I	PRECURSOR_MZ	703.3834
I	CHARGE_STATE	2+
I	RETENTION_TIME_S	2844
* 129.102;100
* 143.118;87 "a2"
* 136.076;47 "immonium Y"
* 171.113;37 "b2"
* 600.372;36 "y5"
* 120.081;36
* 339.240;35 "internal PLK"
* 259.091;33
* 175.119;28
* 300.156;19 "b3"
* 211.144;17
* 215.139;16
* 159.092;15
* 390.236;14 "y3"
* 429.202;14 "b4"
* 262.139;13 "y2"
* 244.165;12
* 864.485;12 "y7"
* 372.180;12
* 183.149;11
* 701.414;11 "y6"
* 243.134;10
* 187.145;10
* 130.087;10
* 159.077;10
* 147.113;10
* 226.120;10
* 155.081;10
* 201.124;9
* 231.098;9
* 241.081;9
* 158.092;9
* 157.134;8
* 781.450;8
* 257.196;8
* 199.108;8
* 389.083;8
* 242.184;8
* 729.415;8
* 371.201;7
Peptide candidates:
1. GIEEIYTPLKKD	99%
Formula: C64H104N14O21
Error: +1.6 ppm
Intensity explained: 42%

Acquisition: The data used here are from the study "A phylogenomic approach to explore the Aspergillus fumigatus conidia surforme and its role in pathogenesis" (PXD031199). Sample conditions: material: conidial surface peptides (trypsin shaving); medium: potato dextrose agar. Proteins were digested with trypsin. Spectrometer: Q Exactive HF.